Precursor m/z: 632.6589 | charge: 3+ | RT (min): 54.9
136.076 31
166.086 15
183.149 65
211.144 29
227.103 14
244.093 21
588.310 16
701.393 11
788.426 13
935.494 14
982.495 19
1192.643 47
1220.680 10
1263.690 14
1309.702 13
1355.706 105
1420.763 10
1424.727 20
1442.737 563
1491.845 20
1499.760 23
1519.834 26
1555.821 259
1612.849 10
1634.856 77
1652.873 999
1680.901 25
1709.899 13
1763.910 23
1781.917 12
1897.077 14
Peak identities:
- imm Y, 136.08
- int(PL-CO), 183.15
- int(PL), 211.14
- int(EP), 227.10
- b3, 244.09
- y5, 588.31
- y6, 701.39
- y7, 788.43
- y8, 935.49
- y10, 1192.64
- y11, 1355.71
- y12-H2O, 1424.73
- y12, 1442.74
- y13, 1555.82
- y14-H2O, 1634.86
- y14, 1652.87
- y15-H2O, 1763.91
- y15, 1781.92
Proposed peptide: GGEPLSYTRFSLARQVD (almost certain)
Protein: Transferrin receptor protein 1 (TFRC, P02786); Neutral mass: 1894.955 Da; Residues the ladder does not order: T8-R9, A13-D17

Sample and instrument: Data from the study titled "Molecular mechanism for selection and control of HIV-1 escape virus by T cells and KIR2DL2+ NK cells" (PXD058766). Species in the dataset: Homo sapiens and Human immunodeficiency virus 1. Sample conditions: strain: CD4.221-C*12:02; material: B lymphoblastoid cells; treatment: HIV-1 NL4-3 PolV472A infection; genotype: virus Pol V472A mutant; time: 3 days post infection; extract: HLA class I peptides (W6/32 immunoprecipitation); fraction: even fraction pool. Protease: none. The peptides were measured on Q Exactive HF.